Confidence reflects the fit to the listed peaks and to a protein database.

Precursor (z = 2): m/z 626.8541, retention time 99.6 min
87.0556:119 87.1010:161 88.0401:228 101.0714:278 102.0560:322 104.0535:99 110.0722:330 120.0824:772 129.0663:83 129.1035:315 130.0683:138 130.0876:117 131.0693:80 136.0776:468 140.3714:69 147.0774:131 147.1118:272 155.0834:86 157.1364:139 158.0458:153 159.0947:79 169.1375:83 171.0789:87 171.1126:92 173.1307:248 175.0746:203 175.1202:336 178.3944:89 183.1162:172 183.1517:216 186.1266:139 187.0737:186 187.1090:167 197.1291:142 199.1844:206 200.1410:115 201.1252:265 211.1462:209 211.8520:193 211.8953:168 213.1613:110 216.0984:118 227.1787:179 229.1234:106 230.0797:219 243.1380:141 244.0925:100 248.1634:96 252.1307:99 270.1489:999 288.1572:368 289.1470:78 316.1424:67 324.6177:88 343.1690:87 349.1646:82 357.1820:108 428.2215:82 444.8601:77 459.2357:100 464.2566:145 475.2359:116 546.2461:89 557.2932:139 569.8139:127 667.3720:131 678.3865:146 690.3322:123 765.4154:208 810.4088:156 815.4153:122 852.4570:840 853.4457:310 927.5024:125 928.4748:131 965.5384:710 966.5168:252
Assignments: y1 147.11, y4 464.26, y6 678.39, y7 765.42, y8 852.46, y9 965.54, b2 175.07, b3 288.16, y1-H2O 129.10, y1-NH3 130.09, b3-H2O 270.15, b6-H2O 557.29, a2 147.08, immonium M 104.05
What it could be: {"SSILSSLTSVMK": 0.99}
Mods: none | Calculated monoisotopic mass: 1251.6744 Da | Precursor error: +15.3 ppm | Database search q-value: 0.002 | Protein match: Regulation of nuclear pre-mRNA domain-containing protein 2 (RPRD2, Q5VT52) | Neutral mass: 1251.694 Da | Cleavage: one end was not made by the enzyme

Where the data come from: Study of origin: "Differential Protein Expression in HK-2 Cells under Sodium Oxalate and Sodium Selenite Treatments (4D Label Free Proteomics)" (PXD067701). The specimen is from Homo sapiens. Experimental condition: strain: HK-2; material: cells. The enzyme used for digestion was trypsin. Fragmentation: HCD; instrument: Q Exactive.